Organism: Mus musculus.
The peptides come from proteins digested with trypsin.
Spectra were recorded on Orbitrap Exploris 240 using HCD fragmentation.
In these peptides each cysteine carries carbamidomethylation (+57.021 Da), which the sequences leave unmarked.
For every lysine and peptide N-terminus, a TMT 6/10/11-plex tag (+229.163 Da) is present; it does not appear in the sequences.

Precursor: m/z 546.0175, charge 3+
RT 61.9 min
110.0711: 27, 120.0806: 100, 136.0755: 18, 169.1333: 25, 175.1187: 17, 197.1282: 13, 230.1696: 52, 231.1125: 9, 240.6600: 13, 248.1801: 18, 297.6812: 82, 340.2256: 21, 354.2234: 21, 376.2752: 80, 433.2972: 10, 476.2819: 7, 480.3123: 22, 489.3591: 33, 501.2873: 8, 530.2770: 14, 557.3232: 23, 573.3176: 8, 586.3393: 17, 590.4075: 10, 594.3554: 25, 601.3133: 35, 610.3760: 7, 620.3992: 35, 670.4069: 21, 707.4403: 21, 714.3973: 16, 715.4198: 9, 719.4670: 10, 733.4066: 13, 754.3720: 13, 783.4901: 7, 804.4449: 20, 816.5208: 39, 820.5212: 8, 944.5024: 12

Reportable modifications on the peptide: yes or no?
No, none.

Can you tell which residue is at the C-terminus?
That is lysine (K).

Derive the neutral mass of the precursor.
1635.031 Da, calculated as (m/z − 1.00728) × 3.

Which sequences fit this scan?
IHNLIPVMLK, probability 99%

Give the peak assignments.
y(1) (376.2752); y(2) (489.3591); y(3) (620.3992); y(4) (719.4670); y(5) (816.5208); b(2) (480.3123); b(2)++ (240.6600); b(3) (594.3554); b(3)++ (297.6812); b(4) (707.4403); b(4)++ (354.2234); b(5) (820.5212); internal PV-CO (169.1333); internal PV (197.1282); H immonium (110.0711); cleaved tag (230.1696)

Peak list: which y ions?
y1, y2, y3, y4 and y5.

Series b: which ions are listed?
b2, b3, b4 and b5.